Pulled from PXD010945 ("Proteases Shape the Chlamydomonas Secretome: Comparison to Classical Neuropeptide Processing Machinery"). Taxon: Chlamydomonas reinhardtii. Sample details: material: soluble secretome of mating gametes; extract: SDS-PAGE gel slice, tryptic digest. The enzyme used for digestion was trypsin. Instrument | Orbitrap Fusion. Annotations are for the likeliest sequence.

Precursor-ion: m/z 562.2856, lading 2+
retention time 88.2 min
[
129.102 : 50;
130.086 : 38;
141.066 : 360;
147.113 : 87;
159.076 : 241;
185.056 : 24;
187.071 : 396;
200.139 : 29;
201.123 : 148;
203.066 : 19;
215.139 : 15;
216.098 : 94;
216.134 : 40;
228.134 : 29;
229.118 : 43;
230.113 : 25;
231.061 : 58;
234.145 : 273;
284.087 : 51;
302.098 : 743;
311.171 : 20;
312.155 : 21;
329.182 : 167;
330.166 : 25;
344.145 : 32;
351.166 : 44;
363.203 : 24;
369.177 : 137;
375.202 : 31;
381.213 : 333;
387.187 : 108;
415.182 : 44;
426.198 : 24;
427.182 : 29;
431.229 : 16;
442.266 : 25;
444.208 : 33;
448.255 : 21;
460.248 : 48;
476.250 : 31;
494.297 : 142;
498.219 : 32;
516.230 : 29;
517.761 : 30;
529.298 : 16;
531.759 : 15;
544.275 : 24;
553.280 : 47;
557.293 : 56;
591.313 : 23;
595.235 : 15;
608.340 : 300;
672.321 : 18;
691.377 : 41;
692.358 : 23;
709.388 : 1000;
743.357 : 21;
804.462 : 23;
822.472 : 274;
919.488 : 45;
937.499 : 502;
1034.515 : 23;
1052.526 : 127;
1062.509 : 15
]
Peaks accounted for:
* 129.10 = y1-H2O
* 130.09 = y1-NH3
* 147.11 = y1
* 159.08 = a2
* 187.07 = b2
* 200.14 = int NL-CO
* 201.12 = int DL-CO
* 203.07 = int DD-CO
* 215.14 = int LT
* 216.10 = int TN
* 216.13 = y2-H2O
* 228.13 = int NL
* 229.12 = int DL
* 231.06 = int DD
* 234.15 = y2
* 284.09 = b3-H2O
* 302.10 = b3
* 311.17 = int LTN-H2O
* 312.16 = int DLT-H2O
* 329.18 = int LTN
* 330.17 = int DLT
* 344.15 = int DDL
* 363.20 = y3-H2O
* 375.20 = int NLF
* 381.21 = y3
* 387.19 = a4
* 415.18 = b4
* 442.27 = int LTNL
* 444.21 = int DLTN
* 460.25 = y8-H2O++
* 476.25 = int TNLF
* 494.30 = y4
* 498.22 = b5-H2O
* 516.23 = b5
* 517.76 = y9-H2O++
* 553.28 = precursor-H2O++
* 591.31 = y5-NH3
* 608.34 = y5
* 691.38 = y6-H2O
* 692.36 = y6-NH3
* 709.39 = y6
* 743.36 = b7
* 804.46 = y7-H2O
* 822.47 = y7
* 919.49 = y8-H2O
* 937.50 = y8
* 1034.52 = y9-H2O
* 1052.53 = y9
ID: ADDLTNLFSK
Assignment confidence: 99%
Calculated monoisotopic mass: 1122.5557 Da
Precursor mass error: +0.8 ppm
Matched intensity: 88%
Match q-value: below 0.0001
From protein: RRM domain-containing protein (CHLRE_09g392350v5, A0A2K3DDE6)
Taxon: Chlamydomonas reinhardtii
Measured neutral mass: 1122.557 Da